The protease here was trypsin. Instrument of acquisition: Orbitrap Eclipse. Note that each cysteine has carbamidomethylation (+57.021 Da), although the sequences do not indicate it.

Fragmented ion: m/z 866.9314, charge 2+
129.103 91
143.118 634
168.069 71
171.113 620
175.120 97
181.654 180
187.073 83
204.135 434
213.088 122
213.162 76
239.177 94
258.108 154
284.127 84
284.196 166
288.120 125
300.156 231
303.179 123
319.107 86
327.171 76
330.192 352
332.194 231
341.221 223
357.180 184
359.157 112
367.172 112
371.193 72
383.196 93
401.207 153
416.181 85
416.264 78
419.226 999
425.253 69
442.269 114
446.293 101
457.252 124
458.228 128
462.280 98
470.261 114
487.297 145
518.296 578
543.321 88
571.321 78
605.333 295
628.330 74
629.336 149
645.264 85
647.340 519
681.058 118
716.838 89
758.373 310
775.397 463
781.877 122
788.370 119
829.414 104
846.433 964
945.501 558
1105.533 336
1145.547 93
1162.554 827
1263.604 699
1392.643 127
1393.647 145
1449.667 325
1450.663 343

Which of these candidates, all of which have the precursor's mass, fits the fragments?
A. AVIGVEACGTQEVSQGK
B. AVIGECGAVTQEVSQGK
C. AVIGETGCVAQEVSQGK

Option C.

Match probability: 99%
Interpreted peaks:
129.103,y1-H2O
143.118,a2
171.113,b2
187.073,int. GE
204.135,y2
213.162,int. VI
258.108,int. QE
284.196,b3
288.120,int. GET
300.156,int. IGE
319.107,int. TGC
332.194,y3
341.221,b4
357.180,int. QEV
401.207,int. IGET
419.226,y4
442.269,a5
470.261,b5
518.296,y5
628.330,b7
647.340,y6
758.373,y7-NH3
775.397,y7
781.877,y15++
788.370,b8
829.414,y8-NH3
846.433,y8
945.501,y9
1105.533,y10
1162.554,y11
1263.604,y12
1392.643,y13
1393.647,y13 13C
1449.667,y14
1450.663,y14 13C